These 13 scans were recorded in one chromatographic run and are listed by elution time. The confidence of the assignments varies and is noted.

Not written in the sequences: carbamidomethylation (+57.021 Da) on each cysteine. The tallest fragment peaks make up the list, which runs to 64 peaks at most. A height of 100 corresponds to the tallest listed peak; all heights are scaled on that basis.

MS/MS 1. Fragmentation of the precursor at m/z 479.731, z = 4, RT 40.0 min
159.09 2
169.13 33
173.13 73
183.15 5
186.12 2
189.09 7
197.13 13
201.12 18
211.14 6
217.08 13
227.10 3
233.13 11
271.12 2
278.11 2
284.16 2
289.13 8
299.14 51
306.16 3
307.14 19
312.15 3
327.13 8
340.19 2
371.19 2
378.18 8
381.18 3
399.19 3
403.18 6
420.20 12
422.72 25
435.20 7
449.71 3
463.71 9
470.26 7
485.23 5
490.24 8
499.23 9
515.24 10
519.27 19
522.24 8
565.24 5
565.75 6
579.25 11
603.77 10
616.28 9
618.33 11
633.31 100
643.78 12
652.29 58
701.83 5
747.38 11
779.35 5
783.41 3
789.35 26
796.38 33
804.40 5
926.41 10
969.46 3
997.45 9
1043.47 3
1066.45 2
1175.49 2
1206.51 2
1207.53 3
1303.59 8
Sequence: SLTDPVPYGAREDHACK - confident, 99%
Assignments:
173.13	a2
652.29	y11++
796.38	b15-H2O++
307.14	y2
201.12	b2
643.78	y11-NH3++
603.77	y10++
515.24	y4
522.24	y9++
378.18	y3
1303.59	y11
289.13	y2-H2O
435.20	y11+++
701.83	y12++
312.15	internal DPV
399.19	b4-H2O
1043.47	y9
284.16	b3-H2O

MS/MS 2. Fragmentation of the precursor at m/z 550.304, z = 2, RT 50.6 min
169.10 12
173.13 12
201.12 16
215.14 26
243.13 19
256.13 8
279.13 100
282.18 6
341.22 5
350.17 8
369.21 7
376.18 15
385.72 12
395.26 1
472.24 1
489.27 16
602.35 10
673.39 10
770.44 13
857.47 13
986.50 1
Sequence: LESPAIINDK - confident, 99%
Assignments:
215.14	a2
243.13	b2
489.27	y4
376.18	y3
857.47	y8
770.44	y7
385.72	y7++
169.10	internal PA
602.35	y5
673.39	y6
256.13	internal SPA
369.21	internal SPAI
282.18	internal PAI
341.22	internal IIN
472.24	y4-NH3
395.26	internal PAII

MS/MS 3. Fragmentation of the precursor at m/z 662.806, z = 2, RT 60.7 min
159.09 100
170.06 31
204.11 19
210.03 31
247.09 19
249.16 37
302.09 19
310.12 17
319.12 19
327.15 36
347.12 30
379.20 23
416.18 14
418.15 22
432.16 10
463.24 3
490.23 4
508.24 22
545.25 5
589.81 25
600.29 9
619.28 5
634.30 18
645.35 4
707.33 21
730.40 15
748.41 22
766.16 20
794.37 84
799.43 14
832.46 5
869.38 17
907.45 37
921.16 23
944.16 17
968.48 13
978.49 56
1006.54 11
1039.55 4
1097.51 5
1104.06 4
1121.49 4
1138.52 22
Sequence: WCAISAQEMTK - confident, 99%
Assignments:
159.09	W immonium
794.37	y7
978.49	y9
907.45	y8
347.12	b2
379.20	y3
418.15	b3
1138.52	y10
508.24	y4
707.33	y6
319.12	a2
416.18	internal SAQE
490.23	y4-H2O
1121.49	y10-NH3

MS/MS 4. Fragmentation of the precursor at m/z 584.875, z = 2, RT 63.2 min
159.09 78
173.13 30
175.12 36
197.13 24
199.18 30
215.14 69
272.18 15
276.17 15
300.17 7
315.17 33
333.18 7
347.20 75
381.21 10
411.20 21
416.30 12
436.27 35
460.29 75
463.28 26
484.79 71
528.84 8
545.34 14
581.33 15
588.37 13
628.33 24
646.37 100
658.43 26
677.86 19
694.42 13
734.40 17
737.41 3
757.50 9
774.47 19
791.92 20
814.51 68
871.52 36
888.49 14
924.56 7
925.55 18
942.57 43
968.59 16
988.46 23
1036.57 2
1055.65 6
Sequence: ILQGVLEKIR - confident, 99%
Assignments:
814.51	y7
942.57	y8
175.12	y1
199.18	a2
658.43	y5
463.28	y8-NH3++
925.55	y8-NH3
545.34	y4
416.30	y3
757.50	y6
924.56	y8-H2O
1055.65	y9
Probably co-isolated: TVPPSVSLLQK, 2+, precursor 584.85. Ions: b6 581.33, y5 588.37, y7 774.47, y8 871.52

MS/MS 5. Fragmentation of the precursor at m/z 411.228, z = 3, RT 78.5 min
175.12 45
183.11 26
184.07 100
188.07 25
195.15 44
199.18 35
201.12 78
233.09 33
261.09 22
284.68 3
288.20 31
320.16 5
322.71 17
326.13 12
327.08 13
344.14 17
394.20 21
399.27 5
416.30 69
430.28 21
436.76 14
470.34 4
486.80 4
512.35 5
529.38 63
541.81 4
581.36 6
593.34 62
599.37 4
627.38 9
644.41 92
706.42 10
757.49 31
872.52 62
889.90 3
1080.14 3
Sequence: MEVDIDIKLR - confident, 99%
Assignments:
644.41	y5
416.30	y3
529.38	y4
872.52	y7
175.12	y1
233.09	a2
288.20	y2
757.49	y6
261.09	b2
344.14	internal EVD
322.71	y5++
436.76	y7++
326.13	internal EVD-H2O
627.38	y5-NH3
399.27	y3-NH3
512.35	y4-NH3
541.81	y9-H2O++

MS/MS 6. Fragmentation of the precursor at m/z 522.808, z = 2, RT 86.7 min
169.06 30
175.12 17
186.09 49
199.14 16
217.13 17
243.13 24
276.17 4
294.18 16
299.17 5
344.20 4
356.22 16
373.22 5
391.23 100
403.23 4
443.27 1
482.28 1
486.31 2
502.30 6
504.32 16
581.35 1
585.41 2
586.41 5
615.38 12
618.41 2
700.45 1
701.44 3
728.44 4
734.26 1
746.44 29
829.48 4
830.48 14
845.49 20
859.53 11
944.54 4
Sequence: GQIEIIPFK - possible, 50% or GQIEILPFK - possible, 50%
The sequence fits with Ile and with Leu.
Assignments for the leading candidate:
391.23	y3
186.09	b2
169.06	b2-NH3
243.13	internal IE
294.18	y2
504.32	y4
356.22	internal IEI
859.53	y7
373.22	y3-H2O
299.17	b3
728.44	y6-H2O
276.17	y2-H2O
486.31	y4-H2O

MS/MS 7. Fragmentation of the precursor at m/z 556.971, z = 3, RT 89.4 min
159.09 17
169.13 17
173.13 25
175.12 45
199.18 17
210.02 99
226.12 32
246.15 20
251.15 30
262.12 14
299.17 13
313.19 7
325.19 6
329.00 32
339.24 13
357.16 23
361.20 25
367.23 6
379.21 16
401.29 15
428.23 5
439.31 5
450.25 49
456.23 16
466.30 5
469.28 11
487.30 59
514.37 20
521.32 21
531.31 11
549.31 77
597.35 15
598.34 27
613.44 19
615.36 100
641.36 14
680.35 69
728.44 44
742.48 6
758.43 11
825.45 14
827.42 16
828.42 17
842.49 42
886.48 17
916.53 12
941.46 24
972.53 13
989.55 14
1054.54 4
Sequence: HLQAVMFNIQQLAR - confident, 99%
Assignments:
615.36	y5
549.31	b5
680.35	b6
487.30	y4
450.25	b4
175.12	y1
728.44	y6
842.49	y7
251.15	b2
598.34	y5-NH3
361.20	b3-H2O
941.46	b8
521.32	a5
246.15	y2
828.42	b7 iso1
827.42	b7
379.21	b3
825.45	y7-NH3
989.55	y8
262.12	internal FN
972.53	y8-NH3
299.17	internal QAV
531.31	b5-H2O
469.28	y4-H2O
313.19	internal LQA
1054.54	b9

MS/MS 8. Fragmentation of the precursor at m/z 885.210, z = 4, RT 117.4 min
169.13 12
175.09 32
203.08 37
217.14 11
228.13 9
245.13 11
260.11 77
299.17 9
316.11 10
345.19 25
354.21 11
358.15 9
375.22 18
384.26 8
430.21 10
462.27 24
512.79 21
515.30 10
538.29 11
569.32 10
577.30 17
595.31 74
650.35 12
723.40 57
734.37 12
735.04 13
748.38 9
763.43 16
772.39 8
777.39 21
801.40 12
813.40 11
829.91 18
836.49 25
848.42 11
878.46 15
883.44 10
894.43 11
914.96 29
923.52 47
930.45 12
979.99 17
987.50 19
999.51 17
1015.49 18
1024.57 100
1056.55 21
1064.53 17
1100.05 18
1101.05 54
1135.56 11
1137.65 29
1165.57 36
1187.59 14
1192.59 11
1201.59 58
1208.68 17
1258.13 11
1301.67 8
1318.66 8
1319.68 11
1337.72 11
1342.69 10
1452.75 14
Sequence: MAGLGLYGHYVRPHVGTYLDEAITSIKGYLDK - confident, 99%
Assignments:
1024.57	y9
260.11	b3
595.31	y5
723.40	y6
1101.05	b20++
923.52	y8
203.08	b2
1165.57	b21++
175.09	a2
1137.65	y10
836.49	y7
462.27	y8++
777.39	b21+++
512.79	y9++
375.22	y3
577.30	y5-H2O
1208.68	y11
1452.75	y13
734.37	b20+++
1337.72	y12
538.29	y4
316.11	internal DEA
430.21	b5
569.32	y10++
358.15	internal YGH
299.17	internal AGLG
228.13	internal GLG
1318.66	b12

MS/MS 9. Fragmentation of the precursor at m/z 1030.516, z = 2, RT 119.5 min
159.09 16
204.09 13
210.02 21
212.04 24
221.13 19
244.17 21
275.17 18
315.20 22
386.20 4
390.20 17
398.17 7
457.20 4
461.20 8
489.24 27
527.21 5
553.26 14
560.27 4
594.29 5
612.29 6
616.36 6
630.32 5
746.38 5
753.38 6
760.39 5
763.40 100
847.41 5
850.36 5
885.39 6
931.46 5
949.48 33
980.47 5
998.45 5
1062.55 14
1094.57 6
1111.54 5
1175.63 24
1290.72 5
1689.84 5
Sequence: TGSPNGEELILWPLYDQK - probable, 90%
Assignments:
763.40	y6
949.48	y7
1175.63	y9
275.17	y2
390.20	y3
159.09	W immonium
553.26	y4
1062.55	y8
398.17	internal PNGE
885.39	b9
746.38	y6-NH3
527.21	internal PNGEE
980.47	b10-H2O
931.46	y7-H2O
457.20	b5

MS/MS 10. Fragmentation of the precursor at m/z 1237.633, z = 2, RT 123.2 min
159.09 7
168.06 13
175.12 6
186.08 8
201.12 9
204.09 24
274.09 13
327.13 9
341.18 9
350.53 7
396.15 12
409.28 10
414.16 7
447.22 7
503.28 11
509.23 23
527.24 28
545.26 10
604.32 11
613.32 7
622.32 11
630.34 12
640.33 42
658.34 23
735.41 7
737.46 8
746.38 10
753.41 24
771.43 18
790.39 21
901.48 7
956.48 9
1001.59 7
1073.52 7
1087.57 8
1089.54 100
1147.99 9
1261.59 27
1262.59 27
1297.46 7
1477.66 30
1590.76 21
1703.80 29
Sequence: EGSASLLILLTDGDPTTGETNLEK - probable, 90%
Assignments:
1089.54	y10
640.33	b7-H2O
1477.66	y14
1703.80	y16
527.24	b6-H2O
1262.59	y12 iso1
1261.59	y12
753.41	b8-H2O
658.34	b7
790.39	y7
1590.76	y15
771.43	b8
630.34	a7
604.32	y5
503.28	y4
545.26	b6
201.12	internal SL
327.13	b4-H2O
414.16	b5-H2O

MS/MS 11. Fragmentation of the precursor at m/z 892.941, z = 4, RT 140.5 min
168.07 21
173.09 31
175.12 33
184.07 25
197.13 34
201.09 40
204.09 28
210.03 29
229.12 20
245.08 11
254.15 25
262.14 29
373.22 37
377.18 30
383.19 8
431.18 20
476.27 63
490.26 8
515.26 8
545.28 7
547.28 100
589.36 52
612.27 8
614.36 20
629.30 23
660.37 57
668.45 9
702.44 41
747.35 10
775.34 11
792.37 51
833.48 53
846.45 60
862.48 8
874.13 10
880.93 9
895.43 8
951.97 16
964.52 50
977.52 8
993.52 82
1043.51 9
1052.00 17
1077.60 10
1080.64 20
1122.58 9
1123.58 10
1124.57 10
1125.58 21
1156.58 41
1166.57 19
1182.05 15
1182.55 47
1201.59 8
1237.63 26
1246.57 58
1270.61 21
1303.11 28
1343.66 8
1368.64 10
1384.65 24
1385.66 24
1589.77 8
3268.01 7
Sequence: AELSLLGSHGDQDNTLHLNSMEELMMLLTLDK - probable, 90%
Assignments:
476.27	y4
1246.57	b23++
833.48	y7
589.36	y5
964.52	y8
702.44	y6
201.09	b2
173.09	a2
262.14	y2
1303.11	b24++
1166.57	y31+++
1052.00	b20++
1182.05	b22++
1077.60	y9
1368.64	b25++
1123.58	y19++
383.19	b4-H2O

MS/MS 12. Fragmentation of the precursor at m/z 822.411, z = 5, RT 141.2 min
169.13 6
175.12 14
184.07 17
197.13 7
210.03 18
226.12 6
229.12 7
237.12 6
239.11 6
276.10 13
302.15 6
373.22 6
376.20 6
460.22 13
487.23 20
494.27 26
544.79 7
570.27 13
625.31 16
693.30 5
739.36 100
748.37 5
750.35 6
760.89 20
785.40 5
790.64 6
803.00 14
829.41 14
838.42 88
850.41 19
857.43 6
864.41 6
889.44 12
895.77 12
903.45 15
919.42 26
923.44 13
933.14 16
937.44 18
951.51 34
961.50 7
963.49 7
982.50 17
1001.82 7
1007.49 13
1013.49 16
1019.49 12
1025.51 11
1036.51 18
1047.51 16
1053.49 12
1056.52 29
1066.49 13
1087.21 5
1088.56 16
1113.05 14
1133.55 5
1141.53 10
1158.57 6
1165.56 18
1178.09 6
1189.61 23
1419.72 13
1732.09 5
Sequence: VPGFGQTYSVEFLDTNKLSGYFHTMVTHLVNMGYVR - confident, 98%
Assignments:
739.36	y6
838.42	y7
951.51	y8
1056.52	y18++
919.42	b9-H2O
494.27	y4
1189.61	y10
487.23	internal PGFGQ
760.89	y13++
850.41	b8
937.44	b9
1165.56	b11
1036.51	b10
625.31	y5
1088.56	y9
1047.51	y18-H2O++
175.12	y1
1113.05	y19++
829.41	y14++
1007.49	b27+++
1419.72	y12
1019.49	b10-NH3
197.13	b2
229.12	internal VE
544.79	y9++
239.11	internal HT
169.13	a2
302.15	internal PGF

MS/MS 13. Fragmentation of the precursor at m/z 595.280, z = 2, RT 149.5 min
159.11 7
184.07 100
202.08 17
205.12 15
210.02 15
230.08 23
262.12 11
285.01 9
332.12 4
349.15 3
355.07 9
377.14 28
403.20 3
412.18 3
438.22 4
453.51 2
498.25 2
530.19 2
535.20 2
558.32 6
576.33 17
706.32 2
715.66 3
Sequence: NDFFSLFNSV - probable, 90%
Assignments:
377.14	b3
230.08	b2
202.08	a2
205.12	y2
349.15	a3
706.32	b6-H2O

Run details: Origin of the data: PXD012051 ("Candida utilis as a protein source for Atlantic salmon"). The sample originates from Salmo salar. Recorded for this sample: material: blood plasma. Digestion: trypsin. These spectra were measured on Q Exactive.